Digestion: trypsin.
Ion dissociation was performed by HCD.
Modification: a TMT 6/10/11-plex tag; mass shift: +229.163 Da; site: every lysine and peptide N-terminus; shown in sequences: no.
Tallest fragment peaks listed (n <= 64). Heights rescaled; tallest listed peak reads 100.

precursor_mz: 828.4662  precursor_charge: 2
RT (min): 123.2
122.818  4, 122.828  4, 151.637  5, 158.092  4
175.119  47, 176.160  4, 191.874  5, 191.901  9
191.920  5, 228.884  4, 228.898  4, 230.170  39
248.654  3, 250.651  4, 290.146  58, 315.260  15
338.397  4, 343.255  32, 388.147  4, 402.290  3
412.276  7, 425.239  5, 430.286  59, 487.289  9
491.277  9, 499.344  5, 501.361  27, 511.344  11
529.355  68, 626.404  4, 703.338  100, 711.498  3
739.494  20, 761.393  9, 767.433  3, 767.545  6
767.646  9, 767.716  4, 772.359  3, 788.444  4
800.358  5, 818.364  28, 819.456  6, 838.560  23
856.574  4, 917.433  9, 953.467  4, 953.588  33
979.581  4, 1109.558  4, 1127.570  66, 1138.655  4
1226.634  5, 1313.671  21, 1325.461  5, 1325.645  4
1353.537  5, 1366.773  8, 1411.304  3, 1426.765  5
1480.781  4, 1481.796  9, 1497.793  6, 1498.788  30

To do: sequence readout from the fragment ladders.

Precursor at m/z 828.4662 and 2+, hence neutral mass 1654.918 Da.

y series, read from the C-terminus, starting from water plus a proton (19.018):
y1 175.119: +156.101 = R
y2 290.146: +115.027 = D
y ion 703.338: +413.192 = residues not identified by this step
y ion 818.364: +115.026 = a mass that would fit D
y ion 917.433: +99.069 = V
y ion 1127.570: +210.137 = possibly L/I + P (order not shown)
y ion 1226.634: +99.064 = V
y ion 1313.671: +87.037 = S
MH+ exceeds the last y ion by 342.25, corresponding to L/I with the terminal +229.16

b series (read from the N-terminus; start 1.007, a proton):
b1 343.255: +342.248 = L/I with the terminal +229.16
b2 430.286: +87.031 = S
b3 529.355: +99.069 = V
b4 626.404: +97.049 = P
b5 739.494: +113.090 = L/I
b6 838.560: +99.066 = V
b7 953.588: +115.028 = a mass that would fit D
b ion 1366.773: +413.185 = residues not identified by this step
b ion 1481.796: +115.023 = D
Delta mass, final b ion to full peptide (MH+ minus water): 156.12 = R

What the steps support is LSVPLV[115.028 Da][413.185 Da]DR; they leave the rest open. I and L are not distinguished.

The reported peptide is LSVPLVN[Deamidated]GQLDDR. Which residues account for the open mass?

N[Deamidated] accounts for the 115.028 gap (calc. 115.027).
GQLD accounts for the 413.185 gap (calc. 413.191).
Total: 1654.909 Da calculated, 1654.918 Da from the precursor.

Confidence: near certain
Labelled peaks:
| m/z | ion |
|---|---|
| 158.092 | y1-NH3 |
| 175.119 | y1 |
| 230.170 | cleaved tag |
| 290.146 | y2 |
| 315.260 | a1 |
| 343.255 | b1 |
| 388.147 | y3-NH3 |
| 402.290 | a2 |
| 412.276 | b2-H2O |
| 425.239 | internal PLVN[Deamidated] |
| 430.286 | b2 |
| 501.361 | a3 |
| 511.344 | b3-H2O |
| 529.355 | b3 |
| 626.404 | b4 |
| 703.338 | y6 |
| 711.498 | a5 |
| 739.494 | b5 |
| 800.358 | y7-H2O |
| 818.364 | y7 |
| 819.456 | p-H2O^2 |
| 838.560 | b6 |
| 917.433 | y8 |
| 953.588 | b7 |
| 1109.558 | y10-H2O |
| 1127.570 | y10 |
| 1226.634 | y11 |
| 1313.671 | y12 |
| 1366.773 | b11 |
| 1481.796 | b12 |